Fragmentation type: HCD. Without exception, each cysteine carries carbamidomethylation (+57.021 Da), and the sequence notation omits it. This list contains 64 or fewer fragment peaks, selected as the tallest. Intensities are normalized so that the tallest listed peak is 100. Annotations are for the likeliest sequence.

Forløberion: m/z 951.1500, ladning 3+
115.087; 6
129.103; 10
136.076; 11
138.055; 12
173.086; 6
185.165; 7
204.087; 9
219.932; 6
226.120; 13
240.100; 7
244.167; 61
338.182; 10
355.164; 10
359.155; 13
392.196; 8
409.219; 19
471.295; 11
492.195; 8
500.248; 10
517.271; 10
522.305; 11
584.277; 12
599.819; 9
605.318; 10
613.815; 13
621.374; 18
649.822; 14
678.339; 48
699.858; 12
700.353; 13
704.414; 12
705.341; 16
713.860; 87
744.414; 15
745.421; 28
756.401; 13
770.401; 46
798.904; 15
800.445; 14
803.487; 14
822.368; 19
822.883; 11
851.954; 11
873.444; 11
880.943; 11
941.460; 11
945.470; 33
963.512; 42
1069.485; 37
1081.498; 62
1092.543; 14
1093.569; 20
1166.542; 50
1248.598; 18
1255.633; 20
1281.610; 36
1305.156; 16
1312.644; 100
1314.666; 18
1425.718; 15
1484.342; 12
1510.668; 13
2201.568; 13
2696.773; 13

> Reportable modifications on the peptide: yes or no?
Modifications to report: none.

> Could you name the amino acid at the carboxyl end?
Lysine, symbol K.

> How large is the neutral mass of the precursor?
First m/z − 1.00728, then × 3: 2850.428 Da.

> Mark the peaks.
y2 +PK: 244.167
y4 +NI: 471.295
y7 +SEI: 800.445
y8 +Y: 963.512
y9 +E: 1092.543
y10 +Y: 1255.633
y11 +G: 1312.644
y12 +I: 1425.718
y21(2+): 1248.598
b6: 744.414
b10(2+): 613.815
b11(2+) +E: 678.339
b12(2+) +A: 713.860
b13(2+) +I: 770.401
b14(2+) +G: 798.904
y1-18: 129.103
b12-17(2+): 705.341
precursor-17(3+): 945.470
int PQ: 226.120
int PQE: 355.164
Imm-Y: 136.076

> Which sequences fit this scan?
KARPQYPQEQEAIGYEYSEINIPK
Match probability: 99%

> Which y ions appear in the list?
y2, y4, y7, y8, y9, y10, y11, y12 and y21.